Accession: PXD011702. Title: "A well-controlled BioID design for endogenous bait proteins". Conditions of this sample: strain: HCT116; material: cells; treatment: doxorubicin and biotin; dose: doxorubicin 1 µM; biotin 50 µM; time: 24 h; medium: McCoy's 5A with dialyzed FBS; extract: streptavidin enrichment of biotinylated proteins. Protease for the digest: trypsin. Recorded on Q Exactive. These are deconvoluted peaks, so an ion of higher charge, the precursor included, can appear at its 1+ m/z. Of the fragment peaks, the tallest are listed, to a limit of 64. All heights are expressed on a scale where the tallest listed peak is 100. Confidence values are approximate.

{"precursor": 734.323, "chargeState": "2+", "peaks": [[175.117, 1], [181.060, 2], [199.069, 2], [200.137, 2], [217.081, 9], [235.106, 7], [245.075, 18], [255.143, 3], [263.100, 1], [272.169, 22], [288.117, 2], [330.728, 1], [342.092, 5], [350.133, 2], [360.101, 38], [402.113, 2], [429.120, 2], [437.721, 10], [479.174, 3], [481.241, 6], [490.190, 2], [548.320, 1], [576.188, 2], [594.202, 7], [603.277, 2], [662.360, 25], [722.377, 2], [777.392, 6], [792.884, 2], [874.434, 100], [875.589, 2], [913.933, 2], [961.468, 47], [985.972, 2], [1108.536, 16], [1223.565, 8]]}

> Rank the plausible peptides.
DEDFSPDGGYIPR
Chance of being right: 99%

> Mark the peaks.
{"175.117": "y1", "272.169": "y2", "548.320": "y4", "662.360": "y6", "777.392": "y7", "874.434": "y8", "437.721": "y8++", "961.468": "y9", "481.241": "y9++", "1108.536": "y10", "1223.565": "y11", "245.075": "b2", "360.101": "b3", "594.202": "b5", "255.143": "y2-NH3", "603.277": "y11-H2O++", "342.092": "b3-H2O", "576.188": "b5-H2O", "217.081": "a2", "235.106": "internal FS", "263.100": "internal DF", "350.133": "internal DFS", "479.174": "internal EDFS", "490.190": "internal PDGGY"}